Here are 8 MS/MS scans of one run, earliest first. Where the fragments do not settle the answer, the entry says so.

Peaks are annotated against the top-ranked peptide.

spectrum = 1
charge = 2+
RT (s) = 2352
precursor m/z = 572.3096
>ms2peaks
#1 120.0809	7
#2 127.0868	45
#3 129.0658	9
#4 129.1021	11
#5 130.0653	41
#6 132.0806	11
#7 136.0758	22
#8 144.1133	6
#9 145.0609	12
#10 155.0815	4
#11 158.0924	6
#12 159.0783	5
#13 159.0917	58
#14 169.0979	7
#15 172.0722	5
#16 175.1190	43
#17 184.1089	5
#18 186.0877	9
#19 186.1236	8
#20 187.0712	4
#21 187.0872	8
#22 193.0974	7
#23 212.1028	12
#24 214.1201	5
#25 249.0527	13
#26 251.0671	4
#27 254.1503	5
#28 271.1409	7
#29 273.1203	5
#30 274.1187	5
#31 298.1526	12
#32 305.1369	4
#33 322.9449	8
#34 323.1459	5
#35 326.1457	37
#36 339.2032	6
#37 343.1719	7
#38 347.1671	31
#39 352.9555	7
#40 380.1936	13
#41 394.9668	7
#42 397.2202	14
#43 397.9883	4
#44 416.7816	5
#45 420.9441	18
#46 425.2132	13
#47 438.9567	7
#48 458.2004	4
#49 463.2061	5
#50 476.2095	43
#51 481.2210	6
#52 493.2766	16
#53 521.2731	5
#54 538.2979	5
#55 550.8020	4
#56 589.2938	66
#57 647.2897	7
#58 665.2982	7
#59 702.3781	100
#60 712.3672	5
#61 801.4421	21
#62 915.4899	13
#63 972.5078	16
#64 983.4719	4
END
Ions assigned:
  175.1190 y1 +R
  347.1671 y3 +GD
  476.2095 y4 +E
  589.2938 y5 +I
  702.3781 y6 +L
  801.4421 y7 +V
  915.4899 y8 +N
  972.5078 y9 +G
  343.1719 b3 +K[Carbamyl]GN
  158.0924 y1-NH3
  273.1203 y2-NH3
  458.2004 y4-H2O
  212.1028 b2-NH3
  326.1457 b3-NH3
  425.2132 b4-NH3
  538.2979 b5-NH3
  144.1133 a1
  172.0722 GN internal
  186.1236 NV-CO internal
  187.0712 EG internal
  214.1201 NV internal
  271.1409 GNV internal
Matches:
* K[Carbamyl]GNVLIEGDR, low
* [Carbamyl]-KGNVLIEGDR, very low
Same sequence; the site is what is uncertain.

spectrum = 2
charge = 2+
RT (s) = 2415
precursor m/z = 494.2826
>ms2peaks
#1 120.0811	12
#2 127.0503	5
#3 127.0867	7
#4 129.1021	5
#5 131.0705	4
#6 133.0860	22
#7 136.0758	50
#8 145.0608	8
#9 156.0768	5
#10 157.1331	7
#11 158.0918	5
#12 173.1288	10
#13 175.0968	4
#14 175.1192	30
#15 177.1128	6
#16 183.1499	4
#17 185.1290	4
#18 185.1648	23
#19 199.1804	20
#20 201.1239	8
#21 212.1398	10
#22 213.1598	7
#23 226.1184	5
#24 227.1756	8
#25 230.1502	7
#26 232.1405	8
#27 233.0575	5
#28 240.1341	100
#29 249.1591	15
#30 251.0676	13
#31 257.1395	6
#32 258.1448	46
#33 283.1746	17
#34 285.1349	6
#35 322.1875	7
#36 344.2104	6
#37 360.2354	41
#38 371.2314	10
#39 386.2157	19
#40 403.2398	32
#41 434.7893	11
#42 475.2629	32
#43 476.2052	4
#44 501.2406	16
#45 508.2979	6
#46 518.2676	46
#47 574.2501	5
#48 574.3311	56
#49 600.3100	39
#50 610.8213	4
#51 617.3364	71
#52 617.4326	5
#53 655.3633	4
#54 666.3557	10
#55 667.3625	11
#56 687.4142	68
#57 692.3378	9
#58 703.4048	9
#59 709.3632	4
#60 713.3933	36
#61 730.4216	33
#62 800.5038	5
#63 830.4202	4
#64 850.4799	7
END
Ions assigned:
  175.1192 y1 +R
  232.1405 y2 +G
  403.2398 y3 +K[Carbamyl]
  518.2676 y4 +D
  617.3364 y5 +V
  730.4216 y6 +L
  145.0608 b2 +GS
  258.1448 b3 +I
  371.2314 b4 +L
  158.0918 y1-NH3
  386.2157 y3-NH3
  501.2406 y4-NH3
  600.3100 y5-NH3
  713.3933 y6-NH3
  127.0503 b2-H2O
  240.1341 b3-H2O
  230.1502 a3
  173.1288 SI-CO internal
  185.1648 LV-CO internal
  199.1804 IL-CO internal
  201.1239 SI internal
  213.1598 LV internal
  227.1756 IL internal
Matches:
* GSILVDK[Carbamyl]GR, high

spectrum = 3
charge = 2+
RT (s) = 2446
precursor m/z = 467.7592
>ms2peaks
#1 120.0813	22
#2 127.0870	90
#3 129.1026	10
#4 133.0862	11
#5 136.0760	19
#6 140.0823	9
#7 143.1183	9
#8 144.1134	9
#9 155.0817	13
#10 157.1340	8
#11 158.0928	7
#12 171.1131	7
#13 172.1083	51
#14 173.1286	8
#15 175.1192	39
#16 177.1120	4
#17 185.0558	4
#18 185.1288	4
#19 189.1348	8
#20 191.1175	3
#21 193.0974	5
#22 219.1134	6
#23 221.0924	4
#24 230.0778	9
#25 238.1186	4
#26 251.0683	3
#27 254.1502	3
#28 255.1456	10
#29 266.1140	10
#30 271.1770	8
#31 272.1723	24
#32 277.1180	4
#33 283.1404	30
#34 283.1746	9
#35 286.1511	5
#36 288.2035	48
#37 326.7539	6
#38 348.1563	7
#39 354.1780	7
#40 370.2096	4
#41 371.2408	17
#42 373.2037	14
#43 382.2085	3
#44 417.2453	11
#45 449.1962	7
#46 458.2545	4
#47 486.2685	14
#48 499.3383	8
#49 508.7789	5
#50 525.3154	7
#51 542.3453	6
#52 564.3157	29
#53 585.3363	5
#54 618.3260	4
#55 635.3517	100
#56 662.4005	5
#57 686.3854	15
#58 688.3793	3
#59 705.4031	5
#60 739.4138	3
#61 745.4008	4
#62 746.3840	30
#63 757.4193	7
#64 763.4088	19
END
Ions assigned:
  175.1192 y1 +R
  288.2035 y2 +I
  417.2453 y3 +E
  564.3157 y4 +F
  635.3517 y5 +A
  763.4088 y6 +Q
  382.2085 y6²⁺
  172.1083 b1 +[Carbamyl]-K
  158.0928 y1-NH3
  271.1770 y2-NH3
  618.3260 y5-NH3
  745.4008 y6-H2O
  746.3840 y6-NH3
  373.2037 y6-H2O²⁺
  283.1404 b2-NH3
  354.1780 b3-NH3
  144.1134 a1
  272.1723 a2
  191.1175 AF-CO internal
  219.1134 AF internal
  277.1180 FE internal
  348.1563 AFE internal
  120.0813 imm F
Matches:
* [Carbamyl]-KQAFEIR, high
* K[Carbamyl]QAFEIR, very low
Same sequence; the site is what is uncertain.

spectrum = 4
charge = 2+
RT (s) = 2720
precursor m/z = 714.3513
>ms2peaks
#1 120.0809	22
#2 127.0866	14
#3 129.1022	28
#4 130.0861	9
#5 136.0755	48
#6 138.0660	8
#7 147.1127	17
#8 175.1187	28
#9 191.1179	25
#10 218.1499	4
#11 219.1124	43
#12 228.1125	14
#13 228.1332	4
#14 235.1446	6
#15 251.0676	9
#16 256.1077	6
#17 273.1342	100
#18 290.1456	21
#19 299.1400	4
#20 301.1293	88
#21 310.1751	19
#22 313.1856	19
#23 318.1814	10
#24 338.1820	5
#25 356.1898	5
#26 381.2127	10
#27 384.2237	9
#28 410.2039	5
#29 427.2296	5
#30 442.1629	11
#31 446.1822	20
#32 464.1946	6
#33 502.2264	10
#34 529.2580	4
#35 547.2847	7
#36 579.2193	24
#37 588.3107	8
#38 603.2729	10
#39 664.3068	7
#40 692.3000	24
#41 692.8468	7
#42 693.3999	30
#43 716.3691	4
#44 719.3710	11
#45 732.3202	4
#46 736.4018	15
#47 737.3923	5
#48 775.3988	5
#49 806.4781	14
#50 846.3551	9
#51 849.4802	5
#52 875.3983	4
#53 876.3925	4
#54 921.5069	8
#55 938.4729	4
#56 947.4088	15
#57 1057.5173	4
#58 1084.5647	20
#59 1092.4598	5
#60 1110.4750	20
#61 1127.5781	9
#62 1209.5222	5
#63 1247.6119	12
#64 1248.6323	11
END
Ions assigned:
  147.1127 y1 +K
  310.1751 y2 +Y
  381.2127 y3 +A
  736.4018 y6 +PSK[Carbamyl]
  849.4802 y7 +I
  1127.5781 y9 +YD
  301.1293 b2 +HY
  464.1946 b3 +Y
  579.2193 b4 +D
  692.3000 b5 +I
  876.3925 b7 +PS
  129.1022 y1-H2O
  130.0861 y1-NH3
  719.3710 y6-NH3
  446.1822 b3-H2O
  273.1342 a2
  664.3068 a5
  338.1820 PSK[Carbamyl]-H2O internal
  356.1898 PSK[Carbamyl] internal
  427.2296 PSK[Carbamyl]A internal
  442.1629 YYD internal
  136.0755 imm Y
Matches:
* HYYDIPSK[Carbamyl]AYK, high

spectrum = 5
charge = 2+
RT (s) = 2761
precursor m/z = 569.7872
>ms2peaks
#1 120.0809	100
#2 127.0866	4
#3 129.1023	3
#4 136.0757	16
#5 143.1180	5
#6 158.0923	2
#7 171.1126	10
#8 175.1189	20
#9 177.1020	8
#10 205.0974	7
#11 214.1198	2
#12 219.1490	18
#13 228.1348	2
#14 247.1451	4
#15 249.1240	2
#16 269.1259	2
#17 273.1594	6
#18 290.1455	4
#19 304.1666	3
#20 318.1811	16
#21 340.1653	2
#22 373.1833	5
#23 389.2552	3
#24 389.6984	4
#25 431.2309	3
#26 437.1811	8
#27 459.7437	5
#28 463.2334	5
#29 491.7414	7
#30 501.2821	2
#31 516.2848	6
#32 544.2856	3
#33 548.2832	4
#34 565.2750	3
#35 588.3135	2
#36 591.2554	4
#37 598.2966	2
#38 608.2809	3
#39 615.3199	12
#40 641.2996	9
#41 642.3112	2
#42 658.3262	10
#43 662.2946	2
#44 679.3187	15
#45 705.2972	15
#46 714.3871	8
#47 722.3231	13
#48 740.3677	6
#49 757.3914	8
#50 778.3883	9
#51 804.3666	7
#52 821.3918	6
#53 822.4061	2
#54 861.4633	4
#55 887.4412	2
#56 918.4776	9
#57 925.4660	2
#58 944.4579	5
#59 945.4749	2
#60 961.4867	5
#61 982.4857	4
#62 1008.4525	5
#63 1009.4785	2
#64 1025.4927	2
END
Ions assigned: no ion series assigned
Matches: no confident match

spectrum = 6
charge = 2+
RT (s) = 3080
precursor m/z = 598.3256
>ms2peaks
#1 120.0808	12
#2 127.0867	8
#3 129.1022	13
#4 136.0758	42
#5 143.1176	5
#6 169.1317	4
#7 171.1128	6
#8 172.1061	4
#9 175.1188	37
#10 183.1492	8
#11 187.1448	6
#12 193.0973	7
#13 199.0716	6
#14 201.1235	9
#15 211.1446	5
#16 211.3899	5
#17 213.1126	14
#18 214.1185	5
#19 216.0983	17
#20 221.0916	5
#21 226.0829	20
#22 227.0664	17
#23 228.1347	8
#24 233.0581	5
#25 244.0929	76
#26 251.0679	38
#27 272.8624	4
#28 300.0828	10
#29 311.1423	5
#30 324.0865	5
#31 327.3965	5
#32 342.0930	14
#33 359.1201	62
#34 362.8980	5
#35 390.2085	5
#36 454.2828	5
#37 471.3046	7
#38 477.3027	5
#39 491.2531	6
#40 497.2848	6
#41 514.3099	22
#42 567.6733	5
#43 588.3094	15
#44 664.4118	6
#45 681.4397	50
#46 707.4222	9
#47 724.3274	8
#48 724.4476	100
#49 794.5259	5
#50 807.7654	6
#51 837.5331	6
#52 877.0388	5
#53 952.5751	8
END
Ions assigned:
  175.1188 y1 +R
  514.3099 y4 +PK[Carbamyl]A
  724.4476 y6 +PI
  837.5331 y7 +I
  244.0929 b2 +NE
  359.1201 b3 +D
  497.2848 y4-NH3
  707.4222 y6-NH3
  226.0829 b2-H2O
  227.0664 b2-NH3
  342.0930 b3-NH3
  216.0983 a2
  183.1492 IP-CO internal
  211.1446 IP internal
Matches:
* NEDIPIPK[Carbamyl]AR, high

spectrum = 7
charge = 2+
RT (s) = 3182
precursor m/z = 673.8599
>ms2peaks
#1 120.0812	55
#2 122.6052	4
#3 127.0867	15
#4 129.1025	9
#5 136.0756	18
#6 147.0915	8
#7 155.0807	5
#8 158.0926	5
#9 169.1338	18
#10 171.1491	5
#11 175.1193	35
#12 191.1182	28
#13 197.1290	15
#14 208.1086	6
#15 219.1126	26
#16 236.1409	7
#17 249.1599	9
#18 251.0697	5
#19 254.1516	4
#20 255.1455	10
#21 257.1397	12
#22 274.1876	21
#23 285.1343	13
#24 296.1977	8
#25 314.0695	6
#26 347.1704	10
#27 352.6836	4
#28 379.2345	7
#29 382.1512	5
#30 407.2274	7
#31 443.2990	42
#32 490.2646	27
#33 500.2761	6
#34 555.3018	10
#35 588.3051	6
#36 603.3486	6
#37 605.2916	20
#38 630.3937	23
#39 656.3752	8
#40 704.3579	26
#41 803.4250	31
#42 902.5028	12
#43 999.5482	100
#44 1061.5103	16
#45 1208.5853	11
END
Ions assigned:
  175.1193 y1 +R
  274.1876 y2 +V
  490.2646 y4 +SE
  605.2916 y5 +D
  704.3579 y6 +V
  352.6836 y6²⁺
  803.4250 y7 +V
  902.5028 y8 +V
  999.5482 y9 +P
  500.2761 y9²⁺
  219.1126 b2 +FA
  347.1704 b3 +Q
  158.0926 y1-NH3
  555.3018 y10-H2O²⁺
  191.1182 a2
  169.1338 PV-CO internal
  197.1290 PV internal
  296.1977 PVV internal
  120.0812 imm F
Matches:
* FAQPVVVDSEVR with an M+1 precursor, very high

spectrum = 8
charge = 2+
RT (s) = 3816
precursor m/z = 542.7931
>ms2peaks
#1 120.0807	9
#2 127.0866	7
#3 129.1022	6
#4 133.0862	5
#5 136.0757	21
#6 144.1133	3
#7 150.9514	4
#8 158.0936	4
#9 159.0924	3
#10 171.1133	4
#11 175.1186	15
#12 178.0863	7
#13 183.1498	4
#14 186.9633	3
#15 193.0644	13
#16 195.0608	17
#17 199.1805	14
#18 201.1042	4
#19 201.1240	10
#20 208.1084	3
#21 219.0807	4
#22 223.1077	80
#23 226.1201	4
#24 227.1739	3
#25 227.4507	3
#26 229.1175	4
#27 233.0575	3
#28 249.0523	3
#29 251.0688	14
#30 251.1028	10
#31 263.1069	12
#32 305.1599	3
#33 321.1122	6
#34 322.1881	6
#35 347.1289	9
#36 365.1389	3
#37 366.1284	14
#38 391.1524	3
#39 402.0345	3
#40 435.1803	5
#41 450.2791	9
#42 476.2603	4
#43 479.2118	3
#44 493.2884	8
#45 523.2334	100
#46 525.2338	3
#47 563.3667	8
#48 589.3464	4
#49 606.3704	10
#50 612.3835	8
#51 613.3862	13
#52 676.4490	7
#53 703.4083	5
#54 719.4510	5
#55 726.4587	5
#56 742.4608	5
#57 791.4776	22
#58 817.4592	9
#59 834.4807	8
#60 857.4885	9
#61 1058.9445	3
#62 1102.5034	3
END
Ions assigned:
  175.1186 y1 +R
  322.1881 y2 +F
  493.2884 y3 +K[Carbamyl]
  606.3704 y4 +I
  719.4510 y5 +L
  834.4807 y6 +D
  251.1028 b2 +SY
  366.1284 b3 +D
  479.2118 b4 +L
  158.0936 y1-NH3
  305.1599 y2-NH3
  476.2603 y3-NH3
  589.3464 y4-NH3
  817.4592 y6-NH3
  223.1077 a2
  120.0807 imm F
  136.0757 imm Y
Matches:
* SYDLIK[Carbamyl]FR, high

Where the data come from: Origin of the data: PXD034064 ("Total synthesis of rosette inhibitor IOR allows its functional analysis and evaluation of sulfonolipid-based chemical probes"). The study examines the function and protein binding partners of the bacterial sulfonolipid IOR-1A, an inhibitor of rosette formation in the choanoflagellate Salpingoeca rosetta. Synthetic photoaffinity IOR probes were applied to live cells or lysates of S. rosetta and of the bacteria Algoriphagus machipongonensis and Echinicola pacifica. After UV crosslinking, probe-bound proteins were enriched and identified by chemical proteomics. Photoaffinity probe (7.5 µM) labelling with UV crosslinking, then click chemistry to biotin-TAMRA. Streptavidin enrichment with on-bead trypsin/Lys-C digestion, or in-gel digestion. Nano-LC on a 50 cm C18 column, DDA on Q Exactive Plus/HF. For digestion, trypsin was used.